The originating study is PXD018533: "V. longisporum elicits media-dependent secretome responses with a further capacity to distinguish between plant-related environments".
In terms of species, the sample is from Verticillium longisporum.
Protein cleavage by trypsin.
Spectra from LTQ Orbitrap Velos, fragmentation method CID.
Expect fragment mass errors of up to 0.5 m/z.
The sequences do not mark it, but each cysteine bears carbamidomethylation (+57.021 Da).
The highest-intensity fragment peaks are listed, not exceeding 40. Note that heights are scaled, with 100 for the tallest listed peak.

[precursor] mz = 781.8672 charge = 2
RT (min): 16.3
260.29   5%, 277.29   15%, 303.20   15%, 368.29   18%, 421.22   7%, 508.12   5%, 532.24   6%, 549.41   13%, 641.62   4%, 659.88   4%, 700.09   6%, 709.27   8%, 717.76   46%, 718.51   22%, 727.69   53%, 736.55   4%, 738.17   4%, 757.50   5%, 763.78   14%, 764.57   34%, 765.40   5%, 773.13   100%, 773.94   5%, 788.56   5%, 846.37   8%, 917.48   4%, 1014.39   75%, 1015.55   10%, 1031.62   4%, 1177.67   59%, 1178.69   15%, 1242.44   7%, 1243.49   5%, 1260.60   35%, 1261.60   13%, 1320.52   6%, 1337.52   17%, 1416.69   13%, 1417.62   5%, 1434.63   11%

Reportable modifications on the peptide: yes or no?
No, there is none to report.

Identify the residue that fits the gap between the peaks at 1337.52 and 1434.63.
Between the peaks lies a gap of 97.11, matching proline (P), for which the residue mass is 97.05.

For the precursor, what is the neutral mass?
Result 1561.720 Da; calc: (m/z − 1.00728) × 2.

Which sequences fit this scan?
KPCYPEAGQNDGVK (prob. 0.99)

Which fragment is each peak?
773.13 p-H2O 2+
1014.39 y(10)
1177.67 y(11)
717.76 y(13) 2+
1260.60 b(11)
368.29 b(3)-H2O
1337.52 y(12)
1178.69 y(11) isotope
303.20 y(3)
1416.69 b(13)
1261.60 b(11) isotope
549.41 b(4)
1434.63 y(13)
1015.55 y(10) isotope
846.37 b(7)
1242.44 b(11)-H2O
1320.52 y(12)-NH3
757.50 b(6)-H2O
788.56 y(8)
917.48 y(9)
1031.62 b(9)

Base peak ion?
m/z 773.13 is due to p-H2O 2+, that is, the whole peptide after loss of water.

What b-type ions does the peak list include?
b4, b7, b9, b11 and b13.

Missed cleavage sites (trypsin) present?
No, none.

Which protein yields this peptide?
Uncharacterized protein (BN1723_002326, A0A0G4L2H2), residues 53 to 66 (not unique: other genes encoding it, 1).